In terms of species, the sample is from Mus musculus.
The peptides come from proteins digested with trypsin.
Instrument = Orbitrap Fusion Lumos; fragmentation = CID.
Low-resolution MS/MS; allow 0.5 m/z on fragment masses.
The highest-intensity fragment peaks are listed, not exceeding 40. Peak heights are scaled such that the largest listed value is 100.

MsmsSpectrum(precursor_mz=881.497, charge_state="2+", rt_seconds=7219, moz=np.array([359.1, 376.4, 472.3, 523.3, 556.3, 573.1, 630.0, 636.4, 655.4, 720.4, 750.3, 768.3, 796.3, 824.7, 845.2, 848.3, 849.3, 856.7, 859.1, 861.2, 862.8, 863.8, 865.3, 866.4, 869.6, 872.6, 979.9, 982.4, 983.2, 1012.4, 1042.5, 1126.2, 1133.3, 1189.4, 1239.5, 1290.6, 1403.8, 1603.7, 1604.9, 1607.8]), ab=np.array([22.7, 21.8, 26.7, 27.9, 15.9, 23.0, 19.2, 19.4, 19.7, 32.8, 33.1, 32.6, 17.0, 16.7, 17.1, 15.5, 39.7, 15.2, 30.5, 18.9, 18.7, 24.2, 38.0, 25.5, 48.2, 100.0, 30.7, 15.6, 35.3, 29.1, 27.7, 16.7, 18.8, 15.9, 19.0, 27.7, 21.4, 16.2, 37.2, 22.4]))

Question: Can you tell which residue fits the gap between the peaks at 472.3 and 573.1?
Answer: The residue mass of threonine (T) is 101.0, which matches the gap of 100.8.

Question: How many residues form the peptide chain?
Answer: Its length is 10 residues.

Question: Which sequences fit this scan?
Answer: [+229.1629]-ELTFYENLFK[+229.1629] [near certain]

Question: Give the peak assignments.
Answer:
m/z 376.4: y1
m/z 523.3: y2
m/z 636.4: y3
m/z 750.3: y4
m/z 1042.5: y6
m/z 1189.4: y7
m/z 1290.6: y8
m/z 1403.8: y9
m/z 359.1: b1
m/z 472.3: b2
m/z 573.1: b3
m/z 720.4: b4
m/z 1012.4: b6
m/z 1239.5: b8
m/z 865.3: b5-H2O
m/z 872.6: precursor-H2O++
m/z 866.4: b5-H2O isotope

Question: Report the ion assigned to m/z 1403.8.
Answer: m/z 1403.8 is assigned as y9, that is, the last 9 residues (LTFYENLFK), charge 1+.